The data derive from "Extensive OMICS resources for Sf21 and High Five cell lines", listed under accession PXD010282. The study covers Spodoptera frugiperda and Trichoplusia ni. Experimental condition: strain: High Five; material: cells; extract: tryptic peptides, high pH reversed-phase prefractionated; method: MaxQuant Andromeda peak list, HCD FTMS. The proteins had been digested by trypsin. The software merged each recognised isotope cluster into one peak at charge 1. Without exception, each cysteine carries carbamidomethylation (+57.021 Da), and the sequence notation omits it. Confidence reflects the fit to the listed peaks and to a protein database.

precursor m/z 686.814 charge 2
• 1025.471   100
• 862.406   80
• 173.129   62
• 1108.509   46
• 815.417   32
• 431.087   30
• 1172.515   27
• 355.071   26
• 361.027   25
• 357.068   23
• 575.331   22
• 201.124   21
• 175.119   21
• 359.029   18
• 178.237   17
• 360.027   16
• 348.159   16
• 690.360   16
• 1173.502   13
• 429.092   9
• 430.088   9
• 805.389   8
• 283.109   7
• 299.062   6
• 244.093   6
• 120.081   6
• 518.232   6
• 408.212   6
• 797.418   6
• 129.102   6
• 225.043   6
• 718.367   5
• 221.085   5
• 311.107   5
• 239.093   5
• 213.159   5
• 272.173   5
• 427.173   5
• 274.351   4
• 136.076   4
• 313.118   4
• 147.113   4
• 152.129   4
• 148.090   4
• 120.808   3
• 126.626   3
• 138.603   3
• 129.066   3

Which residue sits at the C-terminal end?
Arginine, written R.

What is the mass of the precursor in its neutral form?
Neutral mass = 2 × (m/z − 1.00728) = 1371.613 Da.

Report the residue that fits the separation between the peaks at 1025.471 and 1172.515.
That is a gap of 147.044, so it matches methionine (M) with oxidation (residue mass 147.035).

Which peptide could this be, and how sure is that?
TVM[+15.9949]YGDDTWLR (confidence 0.99)

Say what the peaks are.
y8 1025.471
y7 862.406
a2 173.129
y9-CH4SO 1108.509
y9 1172.515
y4 575.331
b2 201.124
y1 175.119
b3 348.159
y5 690.360
y6 805.389
internal M[+15.9949]Y-CO 283.109
internal M[+15.9949]Y 311.107
imm Y 136.076

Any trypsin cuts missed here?
Count: 0.

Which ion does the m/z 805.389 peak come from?
Ion y6 is the peak at m/z 805.389: the last 6 residues (DDTWLR), charge 1+.